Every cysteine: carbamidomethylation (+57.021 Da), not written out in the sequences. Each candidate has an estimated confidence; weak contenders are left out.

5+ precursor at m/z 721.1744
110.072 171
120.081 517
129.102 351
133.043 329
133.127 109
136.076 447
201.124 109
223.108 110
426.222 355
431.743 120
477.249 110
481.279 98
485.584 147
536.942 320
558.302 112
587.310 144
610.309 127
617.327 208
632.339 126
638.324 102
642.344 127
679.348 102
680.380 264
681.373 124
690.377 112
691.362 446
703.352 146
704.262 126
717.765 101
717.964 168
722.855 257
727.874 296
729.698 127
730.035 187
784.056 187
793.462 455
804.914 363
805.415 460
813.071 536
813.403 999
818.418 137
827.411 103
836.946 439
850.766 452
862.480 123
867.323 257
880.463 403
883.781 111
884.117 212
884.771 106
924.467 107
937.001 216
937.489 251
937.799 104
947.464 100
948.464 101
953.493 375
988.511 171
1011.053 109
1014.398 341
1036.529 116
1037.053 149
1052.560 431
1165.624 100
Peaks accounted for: [(110.072, "imm(H)"), (120.081, "imm(F)"), (133.043, "imm(C(cam))"), (136.076, "imm(Y)"), (201.124, "int LS"), (426.222, "y7^2+"), (477.249, "b7^2+"), (485.584, "y12^3+"), (536.942, "y14^3+"), (617.327, "y5"), (679.348, "y11^2+"), (680.380, "b5"), (691.362, "y18^3+"), (717.765, "precursor-17^5+"), (717.964, "precursor-17^5+ 13C"), (727.874, "y12^2+"), (729.698, "y19^3+"), (730.035, "y19^3+ 13C"), (784.056, "y20^3+"), (793.462, "b6"), (804.914, "y14^2+"), (805.415, "b13-18^2+"), (813.071, "y21^3+"), (813.403, "y21^3+ 13C"), (850.766, "y22^3+"), (883.781, "y23^3+"), (884.117, "y23^3+ 13C"), (884.771, "b22^3+"), (937.489, "y16^2+"), (953.493, "b7"), (988.511, "b16-18^2+"), (1036.529, "y18^2+"), (1052.560, "b8")]
Possible sequences:
* KFQYLLCVLSYDPTKHPGPPFYVPHAEIER	0.99
Mods: only the fixed ones; Calculated mass: 3600.8228 Da; Precursor mass error: +3.6 ppm; Bonds covered: 15 of 29; Protein: Thiopurine S-methyltransferase (TPMT, P51580); Position in protein: 177-206; Observed mass: 3600.836 Da

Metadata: Source species: Homo sapiens. The sample: strain: Jurkat; extract: K-GG peptide immunoprecipitation; method: SILAC triple labelling (light/medium/heavy), basic reversed-phase fractionation; fraction: basic reversed-phase fraction 6. enzyme=trypsin. Fragmentation by HCD.